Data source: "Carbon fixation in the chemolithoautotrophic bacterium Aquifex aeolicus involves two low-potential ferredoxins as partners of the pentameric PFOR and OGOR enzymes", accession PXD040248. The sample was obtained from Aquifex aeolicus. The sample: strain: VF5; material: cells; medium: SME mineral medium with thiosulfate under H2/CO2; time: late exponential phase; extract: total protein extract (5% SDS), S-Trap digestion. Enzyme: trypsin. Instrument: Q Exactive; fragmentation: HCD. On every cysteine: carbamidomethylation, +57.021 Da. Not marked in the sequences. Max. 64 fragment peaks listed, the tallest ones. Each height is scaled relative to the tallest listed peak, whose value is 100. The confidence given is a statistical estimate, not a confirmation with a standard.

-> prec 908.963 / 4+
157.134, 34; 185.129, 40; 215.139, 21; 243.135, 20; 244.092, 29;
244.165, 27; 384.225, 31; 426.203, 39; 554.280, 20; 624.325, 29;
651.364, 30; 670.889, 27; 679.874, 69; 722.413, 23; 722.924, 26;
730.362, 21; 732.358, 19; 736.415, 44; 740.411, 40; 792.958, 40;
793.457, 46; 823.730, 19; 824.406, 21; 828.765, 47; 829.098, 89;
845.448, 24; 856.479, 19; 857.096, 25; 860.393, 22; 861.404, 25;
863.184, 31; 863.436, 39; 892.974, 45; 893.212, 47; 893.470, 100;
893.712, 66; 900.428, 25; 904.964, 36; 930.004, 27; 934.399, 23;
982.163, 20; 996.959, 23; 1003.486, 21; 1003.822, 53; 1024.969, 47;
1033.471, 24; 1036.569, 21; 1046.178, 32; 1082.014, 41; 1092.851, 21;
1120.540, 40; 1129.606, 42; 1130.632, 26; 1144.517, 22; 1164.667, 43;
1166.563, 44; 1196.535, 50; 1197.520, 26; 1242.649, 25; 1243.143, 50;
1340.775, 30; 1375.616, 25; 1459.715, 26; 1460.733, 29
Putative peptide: AIAQLKPDVEVHGLIGAAENM(+15.99)PDGNAYRPDDVIK - 0.90
Elemental formula: C158H254N44O52S
Cleavages seen: 11 of 33
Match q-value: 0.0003
Protein match: Probable cytosol aminopeptidase (pepA, O67868)
Location: 293-326
Organism: Aquifex aeolicus
Fragment annotation:
  157.134 a2
  185.129 b2
  384.225 b4
  624.325 y11^2
  651.364 b12^2
  679.874 b13^2
  730.362 y13^2
  736.415 b14^2
  792.958 b15^2
  793.457 b15^2 M+1
  823.730 y23^3
  1003.486 y28^3
  1003.822 y28^3 M+1
  1024.969 y19^2
  1046.178 y29^3
  1164.667 b11
  1166.563 y22^2
  1459.715 y13